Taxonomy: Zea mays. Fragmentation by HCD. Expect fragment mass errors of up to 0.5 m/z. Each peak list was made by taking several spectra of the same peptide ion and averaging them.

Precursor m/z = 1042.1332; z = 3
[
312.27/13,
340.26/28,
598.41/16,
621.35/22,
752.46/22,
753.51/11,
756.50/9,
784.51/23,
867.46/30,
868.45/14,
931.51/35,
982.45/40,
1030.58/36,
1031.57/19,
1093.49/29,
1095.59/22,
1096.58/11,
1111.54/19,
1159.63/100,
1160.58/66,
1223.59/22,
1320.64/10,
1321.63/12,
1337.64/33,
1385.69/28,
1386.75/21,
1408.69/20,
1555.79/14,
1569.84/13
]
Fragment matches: 621.35 -> y5, 752.46 -> y6, 867.46 -> y7, 982.45 -> y8, 1223.59 -> y10, 1337.64 -> y11, 1408.69 -> y12, 1555.79 -> y13, 598.41 -> b5, 784.51 -> b6, 931.51 -> b7, 1030.58 -> b8, 1159.63 -> b9, 1385.69 -> b11, 1569.84 -> b13, 1093.49 -> y9-17, 1320.64 -> y11-17, 756.50 -> a6, 753.51 -> y6 13C, 868.45 -> y7 13C, 1031.57 -> b8 13C, 1160.58 -> b9 13C, 1386.75 -> b11 13C
Peptide call: HLAEFWM[+15.9949]VEPEIAFANLQDDMNC[+57.0215]AEK
Confidence in the match: medium, 75%
Not ruled out: HLAEFW[+15.9949]MVEPEIAFANLQDDMNC[+57.0215]AEK - very low, 20%